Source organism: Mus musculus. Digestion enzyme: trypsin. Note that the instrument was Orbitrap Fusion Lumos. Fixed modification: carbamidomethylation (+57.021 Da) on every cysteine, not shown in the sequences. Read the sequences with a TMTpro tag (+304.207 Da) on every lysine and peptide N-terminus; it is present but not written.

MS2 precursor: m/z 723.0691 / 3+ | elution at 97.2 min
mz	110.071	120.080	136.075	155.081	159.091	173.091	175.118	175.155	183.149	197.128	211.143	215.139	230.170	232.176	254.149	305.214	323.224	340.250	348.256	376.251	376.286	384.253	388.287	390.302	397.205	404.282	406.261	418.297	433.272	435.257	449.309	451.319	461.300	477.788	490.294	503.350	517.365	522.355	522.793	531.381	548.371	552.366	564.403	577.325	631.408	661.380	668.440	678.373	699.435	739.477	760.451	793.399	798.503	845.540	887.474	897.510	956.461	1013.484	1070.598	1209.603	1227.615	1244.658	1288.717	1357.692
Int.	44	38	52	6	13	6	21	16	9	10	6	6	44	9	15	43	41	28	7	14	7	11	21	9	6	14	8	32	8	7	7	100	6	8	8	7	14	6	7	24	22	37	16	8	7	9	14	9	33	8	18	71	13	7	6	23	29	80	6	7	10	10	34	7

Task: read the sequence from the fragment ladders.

The precursor appears at m/z 723.0691 with charge 3+; its neutral mass is 2166.185 Da.

y ions in order from the C-terminus, measured from water plus a proton (19.018):
y1 451.319: +432.301 = K(+304.21)
y2 552.366: +101.047 = T
y3 699.435: +147.069 = F
y4 798.503: +99.068 = V
From the last y ion up to MH+: 1368.69 = a gap (residues unknown)

b series read N-terminus first; origin at a proton (1.007):
b1 376.251: +375.244 = A with the terminal +304.21
b2 490.294: +114.043 = N
b3 577.325: +87.031 = S
b4 678.373: +101.048 = T
b5 793.399: +115.026 = D
b6 956.461: +163.062 = Y
b7 1013.484: +57.023 = G
b9 1227.615: +214.131 = a gap, perhaps L/I + T

Between the cleavages of b 1227.615 and y 798.503, by the precursor mass: 142.08 = perhaps A + A

From these steps alone: ANSTDYG{214.131}{142.08}VFTK.

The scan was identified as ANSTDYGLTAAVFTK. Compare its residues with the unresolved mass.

Gap 214.131 -> LT (214.132)
Gap 142.08 -> AA (142.074)
Whole peptide: calculated 2166.182 Da, measured 2166.185.

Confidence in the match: 0.99
Peak assignments:
y1 451.319
b7 1013.484
b5 793.399
immonium Y 136.075
intact tag 305.214
immonium F 120.080
y2 552.366
y3 699.435
b6 956.461
b1 376.251
y4 798.503
internal LT-18 197.128
b9 1227.615
b4 678.373
b3 577.325
b2 490.294
b9-18 1209.603
a1 348.256
internal TA-18 155.081
y14-18(2+) 887.474
internal LT 215.139
internal TA 173.091
Probable second peptide in the scan: VVQEHFAEMAASLK, 3+, precursor 723.41. Ions: b2 503.350, y2 564.403, b3 631.408, b4 760.451, b5 897.510, b8 1244.658